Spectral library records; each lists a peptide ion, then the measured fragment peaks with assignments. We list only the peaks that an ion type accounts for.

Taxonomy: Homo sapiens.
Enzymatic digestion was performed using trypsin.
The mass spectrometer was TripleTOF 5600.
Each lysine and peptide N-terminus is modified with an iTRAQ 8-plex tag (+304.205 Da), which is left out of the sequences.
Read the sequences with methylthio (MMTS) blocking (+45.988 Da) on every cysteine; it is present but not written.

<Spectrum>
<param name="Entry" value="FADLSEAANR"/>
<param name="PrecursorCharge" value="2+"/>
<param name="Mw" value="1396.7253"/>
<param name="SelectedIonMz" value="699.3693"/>
<mass>112.088 158.093 175.121 272.136 288.122 305.212 360.198 414.210 424.287 431.238 452.280 495.330 523.324 638.341 647.321 743.367 751.421 760.399 838.470 858.390 875.437 946.459 949.495 967.501 1038.540 1397.731</mass>
<h>16 25 75 39 14 26 18 10 51 111 129 15 31 107 25 11 25 153 11 11 40 127 10 25 21 999</h>
<label>"Imm-R-NH3" "y1-NH3" "y1" "y2-NH3" "int. SEA" "tag ion" "y3" "y4-NH3" "a1" "y4" "b1" "a2" "b2" "b3" "y6" "y7-NH3" "b4" "y7" "b5" "y8-NH3" "y8" "y9" "b6-H2O" "b6" "b7" "p"</label>
</Spectrum>
Reliability: 99%

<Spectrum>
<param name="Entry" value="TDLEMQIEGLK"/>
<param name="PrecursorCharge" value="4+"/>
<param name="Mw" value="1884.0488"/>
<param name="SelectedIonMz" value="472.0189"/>
<mass>101.070 102.055 104.053 225.123 243.133 451.313 503.275 521.286 564.406 621.424 634.363 732.467 745.409 763.409 863.565 991.613 1022.503</mass>
<h>61 61 165 43 61 999 113 682 78 176 93 26 52 407 64 17 44</h>
<label>"Imm-Q" "Imm-E" "Imm-M" "int. LE-H2O" "int. LE" "y1" "b2-H2O" "b2" "y2" "y3" "b3" "y4-H2O" "b4-H2O" "b4" "y5" "y6" "b6"</label>
</Spectrum>
Reliability: 99%

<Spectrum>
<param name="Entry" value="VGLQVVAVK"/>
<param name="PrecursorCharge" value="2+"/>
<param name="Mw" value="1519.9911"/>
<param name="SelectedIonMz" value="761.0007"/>
<mass>305.210 376.287 404.280 451.319 461.299 546.394 550.387 574.388 621.425 674.454 702.440 720.506 773.521 801.509 819.551 900.583 947.602 971.624 1060.689 1070.689 1117.722 1520.996</mass>
<h>97 61 331 218 133 55 70 112 90 15 131 41 20 136 24 68 33 97 17 82 110 999</h>
<label>"tag ion" "a1" "b1" "y1" "b2" "a3" "y2" "b3" "y3" "a4" "b4" "y4" "a5" "b5" "y5" "b6" "y6" "b7" "y7" "b8" "y8" "p"</label>
</Spectrum>
Reliability: 99%